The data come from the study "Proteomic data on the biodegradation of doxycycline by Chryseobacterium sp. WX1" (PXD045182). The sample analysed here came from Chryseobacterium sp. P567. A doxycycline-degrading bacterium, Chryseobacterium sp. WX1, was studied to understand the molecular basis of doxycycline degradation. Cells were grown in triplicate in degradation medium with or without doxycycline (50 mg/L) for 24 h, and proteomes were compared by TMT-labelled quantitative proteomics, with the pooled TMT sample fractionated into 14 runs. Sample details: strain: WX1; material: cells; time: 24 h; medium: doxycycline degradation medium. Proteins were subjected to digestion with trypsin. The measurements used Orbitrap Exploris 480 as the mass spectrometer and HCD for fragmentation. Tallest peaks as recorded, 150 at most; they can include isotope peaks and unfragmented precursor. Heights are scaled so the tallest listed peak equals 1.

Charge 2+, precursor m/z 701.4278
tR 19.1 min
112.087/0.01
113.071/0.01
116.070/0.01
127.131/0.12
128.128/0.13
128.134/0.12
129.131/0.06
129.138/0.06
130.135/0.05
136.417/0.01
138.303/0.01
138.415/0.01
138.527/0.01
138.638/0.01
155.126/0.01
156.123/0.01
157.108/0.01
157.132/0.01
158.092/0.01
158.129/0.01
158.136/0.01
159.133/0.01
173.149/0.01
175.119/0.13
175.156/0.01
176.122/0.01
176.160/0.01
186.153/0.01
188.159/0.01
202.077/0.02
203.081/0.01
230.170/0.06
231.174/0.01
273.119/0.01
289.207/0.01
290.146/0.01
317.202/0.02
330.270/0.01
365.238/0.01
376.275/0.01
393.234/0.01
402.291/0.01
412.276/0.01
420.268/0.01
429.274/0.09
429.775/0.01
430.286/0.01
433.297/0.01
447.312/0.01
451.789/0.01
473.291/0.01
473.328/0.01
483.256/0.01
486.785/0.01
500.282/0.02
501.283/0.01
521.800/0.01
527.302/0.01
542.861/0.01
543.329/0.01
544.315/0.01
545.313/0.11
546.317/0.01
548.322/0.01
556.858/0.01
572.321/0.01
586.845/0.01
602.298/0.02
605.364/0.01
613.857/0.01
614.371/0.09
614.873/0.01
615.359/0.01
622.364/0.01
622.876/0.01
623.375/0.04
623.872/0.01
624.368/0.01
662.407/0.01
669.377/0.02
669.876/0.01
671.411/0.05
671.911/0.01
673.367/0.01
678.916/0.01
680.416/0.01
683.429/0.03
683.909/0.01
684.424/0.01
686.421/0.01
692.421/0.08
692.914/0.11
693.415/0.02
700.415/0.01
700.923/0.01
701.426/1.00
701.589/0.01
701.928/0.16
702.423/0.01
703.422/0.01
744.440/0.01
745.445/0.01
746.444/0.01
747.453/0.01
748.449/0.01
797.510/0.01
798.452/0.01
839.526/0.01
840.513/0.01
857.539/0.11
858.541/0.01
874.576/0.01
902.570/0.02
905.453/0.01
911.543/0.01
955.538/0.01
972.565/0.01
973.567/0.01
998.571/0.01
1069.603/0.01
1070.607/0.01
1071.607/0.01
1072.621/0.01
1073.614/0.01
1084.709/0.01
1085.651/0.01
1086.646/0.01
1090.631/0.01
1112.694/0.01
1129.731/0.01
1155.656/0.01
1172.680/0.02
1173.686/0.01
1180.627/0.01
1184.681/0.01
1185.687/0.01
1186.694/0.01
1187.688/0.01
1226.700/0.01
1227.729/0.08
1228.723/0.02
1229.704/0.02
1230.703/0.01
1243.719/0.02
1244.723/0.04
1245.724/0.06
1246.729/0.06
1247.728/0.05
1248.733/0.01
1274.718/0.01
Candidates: {"(tmt)-SIDK(tmt)PIDR": "confident"}
PTMs: a TMT 6/10/11-plex tag on the N-terminus and a TMT 6/10/11-plex tag on K4; Precursor mass error: +1.2 ppm; Matched intensity: 78%; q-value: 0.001; Observed mass: 1400.841 Da
Assigned peaks:
175.119,y1
290.146,y2
500.282,y4
857.539,y5
429.274,y5^2+
972.565,y6
486.785,y6^2+
1085.651,y7
543.329,y7^2+
317.202,b1
430.286,b2
545.313,b3
902.570,b4
451.789,b4^2+
556.858,b6^2+
1227.729,b7
614.371,b7^2+
157.108,y1-H2O
158.092,y1-NH3
273.119,y2-NH3
483.256,y4-NH3
839.526,y5-H2O
840.513,y5-NH3
420.268,y5-H2O^2+
955.538,y6-NH3
412.276,b2-H2O
527.302,b3-H2O
605.364,b7-H2O^2+
289.207,a1
402.291,a2
874.576,a4
692.421,p-H2O^2+
692.914,p-NH3^2+
701.426,p^2+
473.291,internal-DK(tmt)
683.429,internal-IDK(tmt)P
112.087,imm(R-NH3)
230.170,intact tag
127.131,tag reporter
128.128,tag reporter
128.134,tag reporter
129.131,tag reporter
129.138,tag reporter
130.135,tag reporter
176.122,y1 M+1
231.174,intact tag M+1
429.775,y5^2+ M+1
501.283,y4 M+1
546.317,b3 M+1
614.873,b7^2+ M+1
693.415,p-NH3^2+ M+1
701.928,p^2+ M+1
702.423,p^2+ M+2
858.541,y5 M+1
973.567,y6 M+1
1086.646,y7 M+1
1228.723,b7 M+1